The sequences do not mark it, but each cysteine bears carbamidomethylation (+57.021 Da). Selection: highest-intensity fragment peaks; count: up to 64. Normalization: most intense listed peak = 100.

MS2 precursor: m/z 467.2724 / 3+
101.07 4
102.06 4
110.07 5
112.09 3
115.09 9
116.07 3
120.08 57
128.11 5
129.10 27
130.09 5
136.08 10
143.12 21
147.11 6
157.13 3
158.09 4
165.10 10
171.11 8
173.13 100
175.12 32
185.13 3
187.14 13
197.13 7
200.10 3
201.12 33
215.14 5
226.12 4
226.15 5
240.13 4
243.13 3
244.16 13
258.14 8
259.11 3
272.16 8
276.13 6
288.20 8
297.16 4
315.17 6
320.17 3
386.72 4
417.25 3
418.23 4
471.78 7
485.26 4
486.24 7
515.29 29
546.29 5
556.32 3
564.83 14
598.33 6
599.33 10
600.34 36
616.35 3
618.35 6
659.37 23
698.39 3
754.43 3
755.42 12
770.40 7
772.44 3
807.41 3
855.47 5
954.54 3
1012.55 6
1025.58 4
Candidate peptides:
1) SLAVSGLGVIGRDR (99%)
Formula: C59H106N20O19 | Error: +0.8 ppm | Matched intensity: 59% | Source protein: DNA topoisomerase 2-beta (TOP2B, Q02880) | Observed mass: 1398.795 Da
What each peak is: imm(R-NH3) = 112.09; internal AV-CO = 143.12; internal LA-CO = 157.13; y1-NH3 = 158.09; internal AV = 171.11; a2 = 173.13; y1 = 175.12; internal LA = 185.13; b2 = 201.12; internal AVS-H2O = 240.13; y4-H2O^2+ = 243.13; a3 = 244.16; internal AVS = 258.14; b3 = 272.16; internal AVSG = 315.17; y7^2+ = 386.72; y9^2+ = 471.78; y4-H2O = 485.26; y4-NH3 = 486.24; y10^2+ = 515.29; y11^2+ = 564.83; y5-H2O = 598.33; y5-NH3 = 599.33; y12^2+ = 600.34; y5 = 616.35; y6-NH3 = 698.39; y7-H2O = 754.43; y7-NH3 = 755.42; y7 = 772.44; y10-NH3 = 1012.55

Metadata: The sample was taken from Homo sapiens. Recorded for this sample: material: primary fibroblasts; treatment: untreated control; extract: nuclear protein fraction; method: LC-MS/MS Q Exactive, data-dependent, label-free. The peptides result from digestion with trypsin. These are HCD spectra.